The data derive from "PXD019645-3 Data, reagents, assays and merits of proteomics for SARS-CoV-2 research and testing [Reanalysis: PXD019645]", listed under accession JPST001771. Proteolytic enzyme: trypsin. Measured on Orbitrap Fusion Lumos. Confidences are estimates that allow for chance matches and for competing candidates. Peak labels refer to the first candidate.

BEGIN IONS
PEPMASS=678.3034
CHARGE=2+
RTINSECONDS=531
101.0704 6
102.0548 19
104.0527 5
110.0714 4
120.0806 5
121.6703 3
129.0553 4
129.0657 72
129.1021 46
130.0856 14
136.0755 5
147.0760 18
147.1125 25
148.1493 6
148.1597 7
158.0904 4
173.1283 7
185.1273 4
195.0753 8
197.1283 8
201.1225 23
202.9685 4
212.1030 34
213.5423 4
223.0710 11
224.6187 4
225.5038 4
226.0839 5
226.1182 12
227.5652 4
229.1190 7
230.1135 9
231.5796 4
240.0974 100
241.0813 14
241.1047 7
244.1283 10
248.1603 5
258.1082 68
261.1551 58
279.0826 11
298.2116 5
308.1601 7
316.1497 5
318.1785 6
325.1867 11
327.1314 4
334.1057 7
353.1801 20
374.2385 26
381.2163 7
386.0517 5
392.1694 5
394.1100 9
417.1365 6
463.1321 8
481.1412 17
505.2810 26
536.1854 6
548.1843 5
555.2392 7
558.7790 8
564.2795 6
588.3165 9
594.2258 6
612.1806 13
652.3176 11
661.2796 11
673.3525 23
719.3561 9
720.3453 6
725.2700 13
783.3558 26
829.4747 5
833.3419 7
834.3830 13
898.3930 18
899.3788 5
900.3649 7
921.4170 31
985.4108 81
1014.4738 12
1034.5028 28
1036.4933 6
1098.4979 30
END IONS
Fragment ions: 240.10 -> b2-H2O; 985.41 -> y8; 258.11 -> b2; 261.16 -> y2; 129.10 -> y1-H2O; 921.42 -> y8-CH4SO; 1098.50 -> y9; 1034.50 -> y9-CH4SO; 505.28 -> y4; 783.36 -> y6; 374.24 -> y3; 147.11 -> y1; 201.12 -> internal LS; 353.18 -> b3-H2O; 102.05 -> a1; 898.39 -> y7; 481.14 -> internal SDMM(+15.99); 241.08 -> b2-NH3; 130.09 -> y1-NH3; 834.38 -> y7-CH4SO; 652.32 -> y5; 279.08 -> internal MM(+15.99); 244.13 -> y2-NH3; 394.11 -> internal DMM(+15.99); 588.32 -> y5-CH4SO; 719.36 -> y6-CH4SO; 230.11 -> a2; 334.11 -> internal SDM; 173.13 -> internal LS-CO; 555.24 -> b5-H2O; 101.07 -> imm(Q); 316.15 -> internal LSD; 104.05 -> imm(M); 392.17 -> internal M(+15.99)MI
Potential peptides:
1) EQLSDMM(+15.99)MINK, 0.60
2) EQLSDMM(+15.99)MLNK, 0.35
These differ only by I and L, which have the same mass.
Neutral mass: 1354.592 Da